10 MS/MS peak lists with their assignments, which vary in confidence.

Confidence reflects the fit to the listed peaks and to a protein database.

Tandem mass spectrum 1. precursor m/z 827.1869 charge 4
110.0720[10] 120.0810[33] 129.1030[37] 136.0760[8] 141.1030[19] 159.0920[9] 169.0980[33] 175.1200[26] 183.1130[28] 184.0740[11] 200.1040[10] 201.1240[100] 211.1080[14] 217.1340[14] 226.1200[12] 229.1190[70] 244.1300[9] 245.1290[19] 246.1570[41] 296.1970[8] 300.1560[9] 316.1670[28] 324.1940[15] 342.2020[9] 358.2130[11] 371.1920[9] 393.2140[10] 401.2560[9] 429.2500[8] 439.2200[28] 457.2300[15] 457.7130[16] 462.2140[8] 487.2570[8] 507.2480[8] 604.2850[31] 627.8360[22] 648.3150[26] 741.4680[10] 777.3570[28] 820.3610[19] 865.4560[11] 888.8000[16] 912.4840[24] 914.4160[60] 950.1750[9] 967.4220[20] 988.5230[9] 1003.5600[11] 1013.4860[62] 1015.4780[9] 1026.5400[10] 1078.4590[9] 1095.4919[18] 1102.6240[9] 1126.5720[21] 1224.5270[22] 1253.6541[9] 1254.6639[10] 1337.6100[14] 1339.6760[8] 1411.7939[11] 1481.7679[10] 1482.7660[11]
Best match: EVLDIAAAAIRPGITTDDLDKIVHEAC(cam)IER at M+1
Probability correct: 40%
Not ruled out: none close
Labelled peaks: 110.07 -> imm(H), 175.12 -> y1, 201.12 -> a2, 211.11 -> b2-H2O, 229.12 -> b2, 244.13 -> int DK, 300.16 -> int DIA, 324.19 -> b3-H2O, 342.20 -> b3, 371.19 -> int DIAA, 439.22 -> b4-H2O, 457.23 -> b4, 457.71 -> y7++, 507.25 -> y8++, 627.84 -> y10++, 648.32 -> y5, 777.36 -> y6, 888.80 -> y24+++, 912.48 -> y25+++, 914.42 -> y7, 950.18 -> y26+++, 988.52 -> y27+++, 1013.49 -> y8, 1126.57 -> y9, 1254.66 -> y10, 1482.77 -> y12

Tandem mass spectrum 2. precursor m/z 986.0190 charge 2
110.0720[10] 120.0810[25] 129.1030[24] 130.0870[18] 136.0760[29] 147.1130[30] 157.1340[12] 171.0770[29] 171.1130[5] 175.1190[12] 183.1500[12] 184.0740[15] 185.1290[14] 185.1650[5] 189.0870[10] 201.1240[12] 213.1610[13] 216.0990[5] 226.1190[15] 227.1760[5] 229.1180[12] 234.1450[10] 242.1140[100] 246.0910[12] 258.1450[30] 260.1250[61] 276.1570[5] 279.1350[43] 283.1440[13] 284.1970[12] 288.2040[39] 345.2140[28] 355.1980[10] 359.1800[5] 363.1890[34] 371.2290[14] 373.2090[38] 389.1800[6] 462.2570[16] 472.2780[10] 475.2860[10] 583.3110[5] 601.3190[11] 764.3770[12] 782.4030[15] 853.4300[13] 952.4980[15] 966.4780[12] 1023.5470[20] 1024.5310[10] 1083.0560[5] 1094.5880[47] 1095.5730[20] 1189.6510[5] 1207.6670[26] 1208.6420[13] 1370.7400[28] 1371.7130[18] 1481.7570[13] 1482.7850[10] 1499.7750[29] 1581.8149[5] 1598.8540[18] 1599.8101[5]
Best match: not identified

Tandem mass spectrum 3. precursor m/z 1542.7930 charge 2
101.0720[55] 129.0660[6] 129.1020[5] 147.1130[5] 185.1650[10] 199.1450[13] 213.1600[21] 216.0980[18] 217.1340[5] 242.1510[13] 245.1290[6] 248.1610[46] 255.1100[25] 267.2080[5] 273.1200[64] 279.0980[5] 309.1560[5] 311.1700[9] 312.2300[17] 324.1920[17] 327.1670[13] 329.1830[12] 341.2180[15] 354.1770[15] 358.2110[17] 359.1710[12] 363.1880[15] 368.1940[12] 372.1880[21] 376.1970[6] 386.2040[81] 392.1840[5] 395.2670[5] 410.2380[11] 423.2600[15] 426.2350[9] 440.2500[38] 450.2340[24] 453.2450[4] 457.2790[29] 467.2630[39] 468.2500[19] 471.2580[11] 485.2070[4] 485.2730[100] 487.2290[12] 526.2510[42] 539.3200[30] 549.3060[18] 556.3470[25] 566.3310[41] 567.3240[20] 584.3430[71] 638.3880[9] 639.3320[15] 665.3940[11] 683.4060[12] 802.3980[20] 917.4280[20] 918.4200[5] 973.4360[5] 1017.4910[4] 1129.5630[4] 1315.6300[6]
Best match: GSQLVVVPFNQGSVQDINALVDYIYDTK at M+2
Probability correct: 65%
Not ruled out: GSQLVVVPFNQGSVQDIN(deam)ALVDYIYDTK at M+1 (15%); GSQLVVVPFN(deam)QGSVQDINALVDYIYDTK at M+1 (5%)
The 1 Da shift has two readings: isotope or deamidation.
Labelled peaks for the first candidate: 101.07 -> imm(Q), 129.10 -> y1-H2O, 147.11 -> y1, 185.17 -> int LV-CO, 199.15 -> int VV, 213.16 -> int LV, 216.10 -> int SQ, 217.13 -> int PF-CO, 242.15 -> int QL, 245.13 -> int PF, 248.16 -> y2, 255.11 -> b3-H2O, 273.12 -> b3, 279.10 -> int DY, 311.17 -> int SQL-H2O, 312.23 -> int LVV, 329.18 -> int SQL, 341.22 -> int QLV, 358.21 -> a4, 359.17 -> int PFN, 363.19 -> y3, 368.19 -> b4-H2O, 372.19 -> int QGSV, 386.20 -> b4, 392.18 -> int DYI, 395.27 -> int VVVP, 457.28 -> a5, 467.26 -> b5-H2O, 468.25 -> b5-NH3, 485.27 -> b5, 487.23 -> int PFNQ, 526.25 -> y4, 556.35 -> a6, 566.33 -> b6-H2O, 584.34 -> b6, 639.33 -> y5, 665.39 -> b7-H2O, 683.41 -> b7, 802.40 -> y6, 917.43 -> y7

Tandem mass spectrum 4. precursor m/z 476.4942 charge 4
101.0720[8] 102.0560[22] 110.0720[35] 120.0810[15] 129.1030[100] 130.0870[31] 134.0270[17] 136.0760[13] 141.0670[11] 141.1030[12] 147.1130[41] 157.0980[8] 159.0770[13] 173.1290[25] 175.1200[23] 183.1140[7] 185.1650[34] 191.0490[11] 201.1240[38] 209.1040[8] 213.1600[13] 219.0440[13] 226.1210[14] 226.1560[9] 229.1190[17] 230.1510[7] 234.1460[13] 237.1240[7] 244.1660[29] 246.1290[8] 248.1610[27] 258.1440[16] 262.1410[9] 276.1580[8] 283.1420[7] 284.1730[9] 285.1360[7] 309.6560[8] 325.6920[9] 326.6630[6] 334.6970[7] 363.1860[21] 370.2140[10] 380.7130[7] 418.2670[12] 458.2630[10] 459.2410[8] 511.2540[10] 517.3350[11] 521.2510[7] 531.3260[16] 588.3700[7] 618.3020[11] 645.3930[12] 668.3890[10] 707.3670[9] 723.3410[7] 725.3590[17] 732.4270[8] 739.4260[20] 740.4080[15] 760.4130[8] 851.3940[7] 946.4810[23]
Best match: VEEGDKVTVGQ(deam)C(cam)RPLSK
Probability correct: 85%
Not ruled out: none close
Theoretical neutral mass: 1901.9517 Da
Bonds covered: 5 of 16
Labelled peaks: 102.06 -> imm(E), 129.10 -> y1-H2O, 130.09 -> y1-NH3, 147.11 -> y1, 201.12 -> a2, 229.12 -> b2, 234.15 -> y2, 380.71 -> y6++, 760.41 -> y6, 946.48 -> y8

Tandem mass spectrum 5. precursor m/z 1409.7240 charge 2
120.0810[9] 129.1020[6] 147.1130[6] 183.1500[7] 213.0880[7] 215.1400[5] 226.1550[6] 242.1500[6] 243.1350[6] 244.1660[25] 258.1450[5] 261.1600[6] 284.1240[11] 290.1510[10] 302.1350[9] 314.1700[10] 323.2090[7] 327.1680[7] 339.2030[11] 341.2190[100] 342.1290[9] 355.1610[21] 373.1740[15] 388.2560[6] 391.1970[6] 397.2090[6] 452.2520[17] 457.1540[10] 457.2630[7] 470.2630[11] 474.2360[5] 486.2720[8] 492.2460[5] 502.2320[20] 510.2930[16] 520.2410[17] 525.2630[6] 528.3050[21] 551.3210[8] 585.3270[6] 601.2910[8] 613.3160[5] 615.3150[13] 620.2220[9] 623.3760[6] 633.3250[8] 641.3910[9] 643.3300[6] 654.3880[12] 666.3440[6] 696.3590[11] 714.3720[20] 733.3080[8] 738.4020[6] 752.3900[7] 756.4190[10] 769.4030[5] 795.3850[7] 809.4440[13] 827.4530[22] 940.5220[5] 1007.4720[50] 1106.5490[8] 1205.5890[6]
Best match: ETAAFIVEPIQGEAGVVVPDEDYLQK at M+1
Probability correct: 90%
Not ruled out: none close
Theoretical neutral mass: 2816.4120 Da
Bonds covered: 12 of 25
Labelled peaks: 120.08 -> imm(F), 129.10 -> y1-H2O, 147.11 -> y1, 213.09 -> b2-H2O, 258.15 -> y2-NH3, 284.12 -> b3-H2O, 290.15 -> int AAF, 302.14 -> b3, 339.20 -> int PIQ, 342.13 -> int PDE, 355.16 -> b4-H2O, 373.17 -> b4, 388.26 -> y3, 391.20 -> int TAAF, 457.15 -> int PDED, 492.25 -> a5, 502.23 -> b5-H2O, 520.24 -> b5, 551.32 -> y4, 615.32 -> b6-H2O, 620.22 -> int PDEDY, 633.33 -> b6, 666.34 -> y5, 714.37 -> b7-H2O, 733.31 -> int PDEDYL, 795.39 -> y6, 1007.47 -> y8, 1106.55 -> y9, 1205.59 -> y10

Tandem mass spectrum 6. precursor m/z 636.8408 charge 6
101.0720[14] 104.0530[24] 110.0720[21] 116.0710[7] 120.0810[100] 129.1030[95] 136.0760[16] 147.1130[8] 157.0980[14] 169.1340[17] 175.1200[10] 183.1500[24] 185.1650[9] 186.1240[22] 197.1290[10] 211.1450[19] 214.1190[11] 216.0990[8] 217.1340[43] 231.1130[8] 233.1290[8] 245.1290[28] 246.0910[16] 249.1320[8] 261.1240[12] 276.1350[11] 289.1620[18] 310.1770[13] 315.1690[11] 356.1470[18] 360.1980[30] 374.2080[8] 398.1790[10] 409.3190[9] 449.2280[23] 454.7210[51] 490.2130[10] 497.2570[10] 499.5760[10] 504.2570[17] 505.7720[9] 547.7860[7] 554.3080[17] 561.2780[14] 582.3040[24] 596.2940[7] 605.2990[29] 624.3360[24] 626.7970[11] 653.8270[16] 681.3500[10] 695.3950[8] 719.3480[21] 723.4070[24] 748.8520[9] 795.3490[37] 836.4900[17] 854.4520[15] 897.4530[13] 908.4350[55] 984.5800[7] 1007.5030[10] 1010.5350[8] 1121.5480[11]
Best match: GVPLYAHISDLAGTKKPYVLPVPFMNVLN(-nh3)GGSHAGGR
Probability correct: 35%
Not ruled out: none close
Labelled peaks: 104.05 -> imm(M), 110.07 -> imm(H), 120.08 -> imm(F), 129.10 -> a2, 136.08 -> imm(Y), 157.10 -> b2, 169.13 -> int VP-CO, 175.12 -> y1, 183.15 -> int PL-CO, 186.12 -> int NV-CO, 197.13 -> int VP, 211.15 -> int PL, 214.12 -> int NV, 217.13 -> int PF-CO, 233.13 -> int PY-CO, 245.13 -> int PF, 246.09 -> int MN, 249.13 -> y5++, 261.12 -> int PY, 289.16 -> y3, 310.18 -> int VLN(-nh3), 360.20 -> y4, 374.21 -> int PLY, 398.18 -> y9++, 454.72 -> y10++, 490.21 -> int PFMN, 497.26 -> y5, 499.58 -> y15+++, 504.26 -> y11++, 561.28 -> y12++, 582.30 -> int PLYAH, 626.80 -> y13++, 748.85 -> y15++, 795.35 -> y9, 908.44 -> y10, 1007.50 -> y11, 1121.55 -> y12

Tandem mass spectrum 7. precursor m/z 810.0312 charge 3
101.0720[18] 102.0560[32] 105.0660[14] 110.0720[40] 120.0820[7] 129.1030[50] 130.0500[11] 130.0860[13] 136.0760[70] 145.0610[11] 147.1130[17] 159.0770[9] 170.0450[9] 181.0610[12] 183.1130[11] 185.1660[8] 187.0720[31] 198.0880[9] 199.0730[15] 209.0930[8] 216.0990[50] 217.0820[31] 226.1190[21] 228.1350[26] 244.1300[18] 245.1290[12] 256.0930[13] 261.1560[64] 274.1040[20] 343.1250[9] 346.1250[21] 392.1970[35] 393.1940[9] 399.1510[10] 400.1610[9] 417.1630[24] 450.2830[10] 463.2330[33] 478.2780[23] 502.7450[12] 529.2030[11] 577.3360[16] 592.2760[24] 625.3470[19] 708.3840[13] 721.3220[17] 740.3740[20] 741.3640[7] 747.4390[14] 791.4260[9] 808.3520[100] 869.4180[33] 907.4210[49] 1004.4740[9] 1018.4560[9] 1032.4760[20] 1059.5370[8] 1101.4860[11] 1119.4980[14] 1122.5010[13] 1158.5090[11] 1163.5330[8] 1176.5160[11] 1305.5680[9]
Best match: LNIHFDEYSGESQVSEEAMNK at M+1
Probability correct: 99%
Not ruled out: none close
Theoretical neutral mass: 2426.0696 Da
Bonds covered: 15 of 20
Labelled peaks: 101.07 -> imm(Q), 102.06 -> imm(E), 110.07 -> imm(H), 120.08 -> imm(F), 129.10 -> y1-H2O, 130.09 -> y1-NH3, 136.08 -> imm(Y), 145.06 -> int SG, 147.11 -> y1, 159.08 -> int GE-CO, 187.07 -> int GE, 198.09 -> int SQ-H2O, 199.07 -> int ES-H2O, 216.10 -> int SQ, 217.08 -> int ES, 228.14 -> b2, 244.13 -> y2-NH3, 256.09 -> int SGE-H2O, 261.16 -> y2, 274.10 -> int SGE, 346.13 -> int SEE, 392.20 -> y3, 400.16 -> int HFD, 417.16 -> int SEEA, 450.28 -> a4, 463.23 -> y4, 478.28 -> b4, 529.20 -> int HFDE, 592.28 -> y5, 625.35 -> b5, 721.32 -> y6, 740.37 -> b6, 808.35 -> y7, 869.42 -> b7, 907.42 -> y8, 1018.46 -> b18++, 1032.48 -> b8, 1122.50 -> y10, 1305.57 -> b11

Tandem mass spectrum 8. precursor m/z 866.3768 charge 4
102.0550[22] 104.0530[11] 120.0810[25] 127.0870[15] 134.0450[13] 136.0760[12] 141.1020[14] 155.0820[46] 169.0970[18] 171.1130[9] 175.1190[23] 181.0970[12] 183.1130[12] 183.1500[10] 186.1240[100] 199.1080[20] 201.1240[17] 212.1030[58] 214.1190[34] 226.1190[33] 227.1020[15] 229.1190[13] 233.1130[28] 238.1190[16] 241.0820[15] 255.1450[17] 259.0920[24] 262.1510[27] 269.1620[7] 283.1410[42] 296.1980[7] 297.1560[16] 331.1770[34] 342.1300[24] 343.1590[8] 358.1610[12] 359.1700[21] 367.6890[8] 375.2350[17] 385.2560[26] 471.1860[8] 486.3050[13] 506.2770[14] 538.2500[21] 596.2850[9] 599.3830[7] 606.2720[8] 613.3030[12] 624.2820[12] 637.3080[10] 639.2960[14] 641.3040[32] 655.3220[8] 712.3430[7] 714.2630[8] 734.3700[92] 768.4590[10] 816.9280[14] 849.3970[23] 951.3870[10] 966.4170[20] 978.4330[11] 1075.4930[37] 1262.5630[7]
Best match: FYGAGGAPGGMPGAAPGGFPGGAPGSNDN(deam)EGPTVEEVD at M+1
Probability correct: 30%
Not ruled out: FYGAGGAPGGMPGAAPGGFPGGAPGSN(deam)DNEGPTVEEVD at M+1 (25%)
Labelled peaks for the first candidate: 102.06 -> imm(E), 104.05 -> imm(M), 120.08 -> imm(F), 134.05 -> y1, 136.08 -> imm(Y), 233.11 -> y2, 283.14 -> a2, 596.29 -> a7, 606.27 -> b7-H2O, 624.28 -> b7, 966.42 -> b11, 1262.56 -> b15

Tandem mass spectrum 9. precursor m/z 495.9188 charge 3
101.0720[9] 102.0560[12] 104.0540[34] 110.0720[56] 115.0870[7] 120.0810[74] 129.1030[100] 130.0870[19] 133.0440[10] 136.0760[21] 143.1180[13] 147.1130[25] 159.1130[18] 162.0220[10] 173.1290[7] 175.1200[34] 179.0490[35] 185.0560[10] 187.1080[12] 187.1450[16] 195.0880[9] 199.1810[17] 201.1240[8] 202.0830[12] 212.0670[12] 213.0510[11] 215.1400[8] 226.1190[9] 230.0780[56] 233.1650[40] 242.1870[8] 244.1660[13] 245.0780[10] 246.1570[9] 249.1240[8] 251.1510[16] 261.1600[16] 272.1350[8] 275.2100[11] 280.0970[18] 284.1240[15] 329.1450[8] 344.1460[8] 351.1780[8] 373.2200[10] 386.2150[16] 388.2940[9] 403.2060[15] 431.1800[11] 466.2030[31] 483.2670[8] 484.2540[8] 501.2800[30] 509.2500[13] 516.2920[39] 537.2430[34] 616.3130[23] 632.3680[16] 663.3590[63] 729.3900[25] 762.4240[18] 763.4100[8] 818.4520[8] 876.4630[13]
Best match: unassigned

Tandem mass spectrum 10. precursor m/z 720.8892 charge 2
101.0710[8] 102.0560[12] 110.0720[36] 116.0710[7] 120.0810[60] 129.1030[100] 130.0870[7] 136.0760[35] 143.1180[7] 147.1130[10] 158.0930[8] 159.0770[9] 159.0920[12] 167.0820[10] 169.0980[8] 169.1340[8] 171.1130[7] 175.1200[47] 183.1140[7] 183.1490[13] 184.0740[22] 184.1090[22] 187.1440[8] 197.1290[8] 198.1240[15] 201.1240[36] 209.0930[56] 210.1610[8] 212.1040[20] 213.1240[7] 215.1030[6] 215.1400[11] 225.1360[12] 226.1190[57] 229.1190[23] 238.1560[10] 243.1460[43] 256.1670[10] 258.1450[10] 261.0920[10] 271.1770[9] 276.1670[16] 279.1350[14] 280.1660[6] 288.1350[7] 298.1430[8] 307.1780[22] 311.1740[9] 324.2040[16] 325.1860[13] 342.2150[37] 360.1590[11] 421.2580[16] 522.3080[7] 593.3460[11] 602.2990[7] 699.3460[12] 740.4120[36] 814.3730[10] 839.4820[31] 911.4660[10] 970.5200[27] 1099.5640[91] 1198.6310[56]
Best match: no reliable match

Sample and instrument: Sample species: Neurospora crassa. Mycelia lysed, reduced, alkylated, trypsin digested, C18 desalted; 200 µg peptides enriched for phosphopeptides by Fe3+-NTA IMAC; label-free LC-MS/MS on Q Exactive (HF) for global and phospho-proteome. Enzyme used for proteolysis: trypsin.